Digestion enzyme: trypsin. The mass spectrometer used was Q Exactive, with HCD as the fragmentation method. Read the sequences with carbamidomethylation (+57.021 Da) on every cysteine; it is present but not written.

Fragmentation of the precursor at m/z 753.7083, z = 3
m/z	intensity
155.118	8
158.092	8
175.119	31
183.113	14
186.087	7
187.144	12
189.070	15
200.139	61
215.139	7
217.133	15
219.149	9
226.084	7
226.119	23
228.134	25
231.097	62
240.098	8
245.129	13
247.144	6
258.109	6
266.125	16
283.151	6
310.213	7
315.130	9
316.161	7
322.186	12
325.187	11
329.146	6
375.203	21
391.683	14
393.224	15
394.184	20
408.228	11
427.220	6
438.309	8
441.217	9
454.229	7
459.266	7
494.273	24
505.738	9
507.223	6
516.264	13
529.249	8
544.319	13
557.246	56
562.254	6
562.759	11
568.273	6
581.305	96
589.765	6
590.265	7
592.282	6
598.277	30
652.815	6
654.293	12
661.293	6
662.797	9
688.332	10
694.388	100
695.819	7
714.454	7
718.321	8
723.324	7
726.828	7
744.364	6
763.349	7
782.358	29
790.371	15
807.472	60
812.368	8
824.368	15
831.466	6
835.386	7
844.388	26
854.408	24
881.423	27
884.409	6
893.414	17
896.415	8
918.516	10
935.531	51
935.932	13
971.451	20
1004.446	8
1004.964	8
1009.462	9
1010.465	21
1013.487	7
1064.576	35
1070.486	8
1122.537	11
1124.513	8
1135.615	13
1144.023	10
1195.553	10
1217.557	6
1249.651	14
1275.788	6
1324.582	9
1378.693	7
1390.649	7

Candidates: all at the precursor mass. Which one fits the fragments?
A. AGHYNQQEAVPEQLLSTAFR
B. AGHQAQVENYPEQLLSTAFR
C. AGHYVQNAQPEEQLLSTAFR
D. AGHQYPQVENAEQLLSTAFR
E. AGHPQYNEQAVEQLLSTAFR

D. Compare the matched b and y ions: 15 for A, 16 for B, 15 for C, 29 for D and 16 for E.

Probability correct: 0.99
Marked peaks: 158.092 [y1-17] | 175.119 [y1] | 186.087 [internal NA] | 200.139 [internal QV-28] | 226.119 [internal PQ] | 228.134 [internal QV] | 240.098 [internal EQ-18] | 258.109 [internal EQ] | 266.125 [b3] | 315.130 [internal ENA] | 322.186 [y2] | 325.187 [internal PQV] | 329.146 [internal AEQ] | 391.683 [b7^2] | 393.224 [y3] | 394.184 [b4] | 441.217 [b8^2] | 454.229 [internal PQVE] | 459.266 [y8-18^2] | 494.273 [y4] | 505.738 [b9^2] | 529.249 [a5] | 557.246 [b5] | 562.759 [b10^2] | 568.273 [internal PQVEN] | 581.305 [y5] | 589.765 [b11-17^2] | 590.265 [b11-17^2 isotope] | 598.277 [b11^2] | 654.293 [b6] | 662.797 [b12^2] | 694.388 [y6] | 718.321 [b13-17^2] | 726.828 [b13^2] | 782.358 [b7] | 807.472 [y7] | 881.423 [b8] | 935.531 [y8] | 1010.465 [b9] | 1064.576 [y9] | 1124.513 [b10] | 1135.615 [y10] | 1195.553 [b11] | 1249.651 [y11] | 1324.582 [b12] | 1378.693 [y12]